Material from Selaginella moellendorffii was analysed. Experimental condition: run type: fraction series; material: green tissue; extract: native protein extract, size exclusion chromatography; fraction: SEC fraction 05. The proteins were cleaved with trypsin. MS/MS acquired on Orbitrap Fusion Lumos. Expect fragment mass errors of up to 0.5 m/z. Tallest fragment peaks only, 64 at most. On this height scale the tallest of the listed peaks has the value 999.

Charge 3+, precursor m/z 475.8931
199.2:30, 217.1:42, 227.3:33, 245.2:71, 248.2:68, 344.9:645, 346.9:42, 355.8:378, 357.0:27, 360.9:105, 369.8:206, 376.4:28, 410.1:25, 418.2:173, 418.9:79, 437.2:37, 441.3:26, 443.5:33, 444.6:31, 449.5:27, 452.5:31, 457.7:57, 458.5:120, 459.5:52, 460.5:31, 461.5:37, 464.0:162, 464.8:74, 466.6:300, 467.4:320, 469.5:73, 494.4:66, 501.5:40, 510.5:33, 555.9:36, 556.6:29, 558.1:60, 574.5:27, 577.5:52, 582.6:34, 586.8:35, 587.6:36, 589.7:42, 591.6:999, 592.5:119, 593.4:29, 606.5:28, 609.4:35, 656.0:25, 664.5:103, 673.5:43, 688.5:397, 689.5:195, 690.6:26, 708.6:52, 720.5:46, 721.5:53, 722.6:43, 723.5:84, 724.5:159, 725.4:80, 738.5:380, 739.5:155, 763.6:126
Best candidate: DEADHGLPPPSYK
How sure: confident, 99%
Mods: none
Calculated monoisotopic mass: 1424.6572 Da
Precursor error: +0.2 ppm
Measured neutral mass: 1424.657 Da
Cleavage: one end was not made by the enzyme
Peak labels: y4 (494.4); y6 (688.5); y6 2+ (344.9); b2 (245.2); b7 (738.5); b7 2+ (369.8); b8 2+ (418.2); b9 2+ (466.6); b7-H2O 2+ (360.9); y11 2+ or y5 (591.6); y6 M+1 (689.5); b7 M+1 (739.5)